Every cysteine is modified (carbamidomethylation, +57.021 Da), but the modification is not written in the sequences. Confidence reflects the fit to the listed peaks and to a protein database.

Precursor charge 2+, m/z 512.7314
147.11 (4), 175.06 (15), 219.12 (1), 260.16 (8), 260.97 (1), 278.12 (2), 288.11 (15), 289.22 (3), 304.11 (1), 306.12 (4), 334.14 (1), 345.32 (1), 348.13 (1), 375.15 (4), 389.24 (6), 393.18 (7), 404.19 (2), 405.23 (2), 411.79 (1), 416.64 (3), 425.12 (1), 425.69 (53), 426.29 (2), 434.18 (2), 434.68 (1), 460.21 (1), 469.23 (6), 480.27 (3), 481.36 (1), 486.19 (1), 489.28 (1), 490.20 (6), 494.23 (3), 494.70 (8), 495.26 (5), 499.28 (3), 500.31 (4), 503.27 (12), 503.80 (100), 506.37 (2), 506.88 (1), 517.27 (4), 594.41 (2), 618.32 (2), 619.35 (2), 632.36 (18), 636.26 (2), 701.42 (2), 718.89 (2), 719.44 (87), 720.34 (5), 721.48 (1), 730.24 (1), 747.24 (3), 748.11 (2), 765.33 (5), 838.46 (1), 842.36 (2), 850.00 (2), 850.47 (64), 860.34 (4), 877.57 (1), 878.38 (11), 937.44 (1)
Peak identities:
260.16,y2
389.24,y3
517.27,y4
632.36,y5
719.44,y6
850.47,y7
425.69,y7^2
469.23,y8^2
175.06,b2
306.12,b3
393.18,b4
765.33,b7
878.38,b8
499.28,y4-18
500.31,y4-17
288.11,b3-18
375.15,b4-18
490.20,b5-18
618.32,b6-18
619.35,b6-17
747.24,b7-18
860.34,b8-18
480.27,a5
503.80,precursor-18^2
720.34,y6 isotope
748.11,b7-18 isotope
Candidate peptides: {"SSMSDQELK": "confident"}
Modified residues: none
Formula: C40H69N11O18S
Mass error: -5.9 ppm
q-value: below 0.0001
Protein: Cation/H+ exchanger transmembrane domain-containing protein (AB1Y20_016835, A0AB34ID18)
Protein's organism: Prymnesium parvum
Residues the ladder does not order: none

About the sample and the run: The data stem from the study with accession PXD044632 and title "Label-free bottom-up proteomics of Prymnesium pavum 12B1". Source species: Prymnesium parvum. Conditions of this sample: strain: 12B1; material: lyophilized cell pellet; extract: tryptic peptides (urea/SDS lysate). Proteolysis was carried out with trypsin. MS/MS on Orbitrap Fusion, fragmentation by CID. Fragment masses are of low resolution, good to about 0.5 m/z.